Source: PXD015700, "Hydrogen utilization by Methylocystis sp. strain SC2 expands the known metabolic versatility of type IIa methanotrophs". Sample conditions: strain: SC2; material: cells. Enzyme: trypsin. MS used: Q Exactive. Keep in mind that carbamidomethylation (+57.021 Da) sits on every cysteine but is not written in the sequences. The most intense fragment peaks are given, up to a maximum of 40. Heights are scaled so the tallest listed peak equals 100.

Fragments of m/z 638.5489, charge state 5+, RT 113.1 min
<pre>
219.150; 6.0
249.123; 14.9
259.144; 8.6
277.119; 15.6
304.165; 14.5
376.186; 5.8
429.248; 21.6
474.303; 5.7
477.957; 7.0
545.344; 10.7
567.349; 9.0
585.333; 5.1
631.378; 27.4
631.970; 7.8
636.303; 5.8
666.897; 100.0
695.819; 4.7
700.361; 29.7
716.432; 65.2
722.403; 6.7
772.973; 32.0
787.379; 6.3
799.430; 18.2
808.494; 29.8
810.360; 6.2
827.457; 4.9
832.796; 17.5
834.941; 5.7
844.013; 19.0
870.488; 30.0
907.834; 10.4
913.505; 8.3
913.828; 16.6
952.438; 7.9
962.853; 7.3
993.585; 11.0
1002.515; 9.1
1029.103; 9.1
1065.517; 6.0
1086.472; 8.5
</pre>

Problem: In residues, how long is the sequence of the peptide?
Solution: 30 residues long.

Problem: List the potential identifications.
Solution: FGVFELGMNHAGEIAALVAQVRPHVAVVTR - confident

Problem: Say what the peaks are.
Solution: internal-FE-CO 249.123; y2-NH3 259.144; internal-FE 277.119; b3 304.165; internal-VFE 376.186; y4 474.303; y13³⁺ 477.957; y5 545.344; y10²⁺ 567.349; y11²⁺ 631.378; y12²⁺ 666.897; y13²⁺ 716.432; y14²⁺ 772.973; b15²⁺ 787.379; y15²⁺ 808.494; y24³⁺ 832.796; y16²⁺ 844.013; y25³⁺ 870.488; y26³⁺ 913.505; y19²⁺ 993.585; y20²⁺ 1029.103

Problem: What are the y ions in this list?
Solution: y4, y5, y10, y11, y12, y13, y14, y15, y16, y19, y20, y24, y25 and y26.